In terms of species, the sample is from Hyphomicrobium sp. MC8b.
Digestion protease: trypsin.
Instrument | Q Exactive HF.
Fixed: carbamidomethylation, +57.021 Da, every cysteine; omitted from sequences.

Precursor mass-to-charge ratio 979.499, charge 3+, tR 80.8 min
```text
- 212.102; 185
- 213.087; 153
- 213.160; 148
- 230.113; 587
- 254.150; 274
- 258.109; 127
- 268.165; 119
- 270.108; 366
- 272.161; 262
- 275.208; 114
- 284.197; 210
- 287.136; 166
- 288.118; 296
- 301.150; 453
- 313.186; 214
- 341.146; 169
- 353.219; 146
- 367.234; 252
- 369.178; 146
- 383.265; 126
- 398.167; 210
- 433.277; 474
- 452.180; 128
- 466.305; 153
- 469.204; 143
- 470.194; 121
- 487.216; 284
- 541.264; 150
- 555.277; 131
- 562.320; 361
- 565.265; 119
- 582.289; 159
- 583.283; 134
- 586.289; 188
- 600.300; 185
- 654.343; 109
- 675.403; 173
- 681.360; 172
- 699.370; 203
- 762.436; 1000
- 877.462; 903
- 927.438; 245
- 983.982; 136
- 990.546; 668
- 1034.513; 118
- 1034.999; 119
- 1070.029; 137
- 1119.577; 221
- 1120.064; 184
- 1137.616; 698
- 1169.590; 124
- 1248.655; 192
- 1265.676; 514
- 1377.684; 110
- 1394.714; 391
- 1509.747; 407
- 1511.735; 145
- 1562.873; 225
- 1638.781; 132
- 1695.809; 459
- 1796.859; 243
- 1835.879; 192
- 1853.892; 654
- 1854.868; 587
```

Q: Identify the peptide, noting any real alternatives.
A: GETQALVVATLGTGEDEQFIDSLEGTKK
Match confidence: 99%

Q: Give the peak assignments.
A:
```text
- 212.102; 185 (internal-TQ-H2O)
- 213.087; 153 (?)
- 213.160; 148 (internal-LV)
- 230.113; 587 (internal-TQ)
- 254.150; 274 (internal-VAT-H2O)
- 258.109; 127 (internal-EQ)
- 268.165; 119 (?)
- 270.108; 366 (b3-H2O)
- 272.161; 262 (internal-VAT)
- 275.208; 114 (y2)
- 284.197; 210 (internal-ALV)
- 287.136; 166 (?)
- 288.118; 296 (b3)
- 301.150; 453 (internal-TQA)
- 313.186; 214 (internal-QAL)
- 341.146; 169 (?)
- 353.219; 146 (?)
- 367.234; 252 (?)
- 369.178; 146 (?)
- 383.265; 126 (internal-ALVV)
- 398.167; 210 (b4-H2O)
- 433.277; 474 (y4)
- 452.180; 128 (?)
- 466.305; 153 (?)
- 469.204; 143 (b5-H2O)
- 470.194; 121 (b5-NH3)
- 487.216; 284 (b5)
- 541.264; 150 (?)
- 555.277; 131 (?)
- 562.320; 361 (y5)
- 565.265; 119 (?)
- 582.289; 159 (b6-H2O)
- 583.283; 134 (?)
- 586.289; 188 (?)
- 600.300; 185 (b6)
- 654.343; 109 (?)
- 675.403; 173 (y6)
- 681.360; 172 (b7-H2O)
- 699.370; 203 (b7)
- 762.436; 1000 (y7)
- 877.462; 903 (y8)
- 927.438; 245 (y17 2+)
- 983.982; 136 (y18 2+)
- 990.546; 668 (y9)
- 1034.513; 118 (y19 2+)
- 1034.999; 119 (?)
- 1070.029; 137 (y20 2+)
- 1119.577; 221 (?)
- 1120.064; 184 (?)
- 1137.616; 698 (y10)
- 1169.590; 124 (?)
- 1248.655; 192 (y11-NH3)
- 1265.676; 514 (y11)
- 1377.684; 110 (y12-NH3)
- 1394.714; 391 (y12)
- 1509.747; 407 (y13)
- 1511.735; 145 (?)
- 1562.873; 225 (?)
- 1638.781; 132 (y14)
- 1695.809; 459 (y15)
- 1796.859; 243 (y16)
- 1835.879; 192 (y17-H2O)
- 1853.892; 654 (y17)
- 1854.868; 587 (?)
```

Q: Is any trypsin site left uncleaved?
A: 1 skipped, after K27.

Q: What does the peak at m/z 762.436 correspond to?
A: The ion observed at m/z 762.436 is y7. It represents the last 7 residues (SLEGTKK), charge 1+.

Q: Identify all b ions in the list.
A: b3, b5, b6 and b7.

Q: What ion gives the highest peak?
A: That peak, m/z 762.436, is y7: the last 7 residues (SLEGTKK), charge 1+.